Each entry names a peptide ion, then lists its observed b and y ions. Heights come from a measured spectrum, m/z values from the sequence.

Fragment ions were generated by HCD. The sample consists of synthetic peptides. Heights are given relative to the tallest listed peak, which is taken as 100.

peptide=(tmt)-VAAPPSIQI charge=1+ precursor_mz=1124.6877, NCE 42
260.160 5 y2
329.239 72 b1
373.245 1 y3
400.276 100 b2
471.313 37 b3
557.329 4 y5
568.366 3 b4
654.382 9 y6
752.450 2 b6

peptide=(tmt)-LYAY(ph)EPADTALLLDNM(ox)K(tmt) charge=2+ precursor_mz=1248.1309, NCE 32
343.254 78 b1
376.276 28 y1
506.318 70 b2
523.311 8 y2
577.355 42 b3
637.354 50 y3
752.381 21 y4
773.921 2 y12²⁺
820.384 40 b4
865.465 19 y5
949.427 100 b5
978.549 16 y6
1046.480 5 b6
1077.007 1 y16²⁺
1091.633 9 y7
1117.517 9 b7
1162.670 7 y8
1232.544 48 b8
1263.718 23 y9
1333.591 3 b9
1378.745 6 y10
1404.629 7 b10
1517.713 14 b11
1546.835 27 y12
1630.797 11 b12
1675.877 6 y13
1743.881 7 b13
1858.908 11 b14
1918.907 3 y14
1972.951 2 b15
1989.944 3 y15

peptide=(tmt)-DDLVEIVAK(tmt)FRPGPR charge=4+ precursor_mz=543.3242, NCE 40
175.119 18 y1
213.627 2 y4²⁺
272.172 2 y2
345.197 7 b1
386.575 2 y8³⁺
419.598 2 y9³⁺
426.246 32 y4
457.293 33 y10³⁺
460.224 81 b2
500.307 9 y11³⁺
533.330 5 y12³⁺
571.024 12 y13³⁺
573.308 89 b3
579.359 20 y8²⁺
582.347 9 y5
609.367 10 y14³⁺
628.893 31 y9²⁺
666.059 12 b14³⁺
672.377 100 b4
685.435 20 y10²⁺
721.437 7 b9²⁺
749.956 34 y11²⁺
794.971 3 b10²⁺
799.491 10 y12²⁺
801.419 52 b5
913.546 3 y14²⁺
914.503 10 b6

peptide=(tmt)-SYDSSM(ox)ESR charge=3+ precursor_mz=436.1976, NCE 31
175.119 11 y1
262.151 36 y2
269.618 2 y4²⁺
313.134 12 y5²⁺
356.650 4 y6²⁺
391.194 36 y3
480.266 100 b2
538.229 31 y4
595.292 58 b3
625.261 38 y5
682.325 8 b4
712.293 16 y6
827.320 14 y7

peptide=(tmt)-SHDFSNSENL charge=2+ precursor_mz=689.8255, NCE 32
132.102 8 y1
246.145 47 y2
317.202 8 b1
375.187 2 y3
402.198 43 b5²⁺
454.261 28 b2
459.219 88 b6²⁺
462.219 3 y4
502.735 100 b7²⁺
567.257 81 b8²⁺
569.288 91 b3
624.278 67 b9²⁺
716.357 67 b4
803.389 52 b5
917.431 60 b6
1004.464 18 b7
1133.506 42 b8
1247.549 3 b9

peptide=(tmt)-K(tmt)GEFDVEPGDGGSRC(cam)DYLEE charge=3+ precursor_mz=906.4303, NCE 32
148.060 3 y1
277.103 2 y2
294.218 2 b1²⁺
387.250 9 b3²⁺
460.784 3 b4²⁺
518.297 100 b5²⁺
567.832 20 b6²⁺
587.428 3 b1
632.353 62 b7²⁺
680.879 3 b8²⁺
709.390 2 b9²⁺
727.796 6 y13²⁺
766.904 12 b10²⁺
773.492 2 b3
920.561 1 b4
1035.588 10 b5
1083.020 4 b16²⁺
1134.656 3 b6
1164.552 2 b17²⁺
1185.484 13 y10
1221.094 2 b18²⁺
1263.698 6 b7
1357.532 2 y12
1454.585 10 y13

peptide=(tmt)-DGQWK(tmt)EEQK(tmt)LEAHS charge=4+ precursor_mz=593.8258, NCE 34
243.109 32 y2
314.146 11 y3
345.197 11 b1
530.277 7 b3
537.311 11 b5²⁺
601.832 9 b6²⁺
606.344 34 b9³⁺
644.038 23 b10³⁺
666.353 7 b7²⁺
687.052 100 b11³⁺
710.731 68 b12³⁺
730.383 2 b8²⁺

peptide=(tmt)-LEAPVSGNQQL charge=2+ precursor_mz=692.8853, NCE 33
132.102 4 y1
260.160 13 y2
343.254 7 b1
388.219 3 y3
472.297 22 b2
543.334 71 b3
640.387 13 b4
646.315 2 y6
739.455 100 b5
826.487 35 b6
842.437 2 y8
883.509 23 b7
997.552 32 b8
1125.610 19 b9

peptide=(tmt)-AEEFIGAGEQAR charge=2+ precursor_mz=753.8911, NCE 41
175.119 73 y1
246.156 14 y2
301.207 45 b1
374.215 35 y3
430.250 50 b2
503.257 4 y4
559.292 100 b3
560.279 19 y5
631.316 8 y6
688.337 37 y7
706.361 97 b4
801.421 19 y8
819.445 28 b5
876.466 40 b6
947.504 15 b7
948.490 31 y9
1004.525 14 b8
1077.532 18 y10
1133.568 11 b9
1206.575 12 y11
1261.626 3 b10

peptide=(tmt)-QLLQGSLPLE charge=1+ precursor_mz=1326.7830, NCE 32
358.229 22 b1
471.313 32 b2
584.397 38 b3
712.456 44 b4
769.477 25 b5
856.509 100 b6
969.593 69 b7
1066.646 3 b8
1179.730 12 b9

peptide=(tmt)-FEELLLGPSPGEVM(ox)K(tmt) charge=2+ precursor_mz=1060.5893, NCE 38
376.276 41 y1
377.239 20 b1
506.281 39 b2
523.311 9 y2
622.380 6 y3
635.324 98 b3
748.408 100 b4
861.492 95 b5
905.496 11 y6
974.576 51 b6
992.528 2 y7
1031.597 29 b7
1089.581 6 y8
1128.650 1 b8
1146.603 10 y9
1215.682 7 b9
1259.687 3 y10
1498.799 3 b12
1597.867 2 b13

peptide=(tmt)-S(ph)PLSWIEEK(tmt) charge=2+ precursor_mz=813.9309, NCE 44
376.276 100 y1
397.169 68 b1
505.318 61 y2
607.305 8 b3
634.361 67 y3
747.445 40 y4
933.524 19 y5
1020.556 20 y6
1133.640 5 y7
1230.693 14 y8